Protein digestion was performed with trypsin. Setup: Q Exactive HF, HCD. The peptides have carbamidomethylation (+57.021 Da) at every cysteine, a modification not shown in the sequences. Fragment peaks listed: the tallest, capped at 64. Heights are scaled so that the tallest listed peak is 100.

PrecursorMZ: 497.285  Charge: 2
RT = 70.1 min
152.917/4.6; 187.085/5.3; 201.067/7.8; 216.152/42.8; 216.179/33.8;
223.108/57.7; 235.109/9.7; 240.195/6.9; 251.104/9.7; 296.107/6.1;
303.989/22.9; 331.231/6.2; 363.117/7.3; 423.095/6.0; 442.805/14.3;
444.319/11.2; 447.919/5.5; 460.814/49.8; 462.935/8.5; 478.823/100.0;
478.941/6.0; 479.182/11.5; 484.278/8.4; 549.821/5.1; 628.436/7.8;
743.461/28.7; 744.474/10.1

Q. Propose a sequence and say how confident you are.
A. SYDAILALK
Match confidence: 99%
Also possible: none

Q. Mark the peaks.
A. a2 at 223.108; b2 at 251.104; y3 at 331.231; y4 at 444.319; y6 at 628.436; y7 at 743.461

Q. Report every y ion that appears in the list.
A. y3, y4, y6 and y7.

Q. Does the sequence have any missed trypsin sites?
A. It has none.

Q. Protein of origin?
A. Acetylserotonin O-methyltransferase (asmt2, A3KNM1), residues 340 to 348.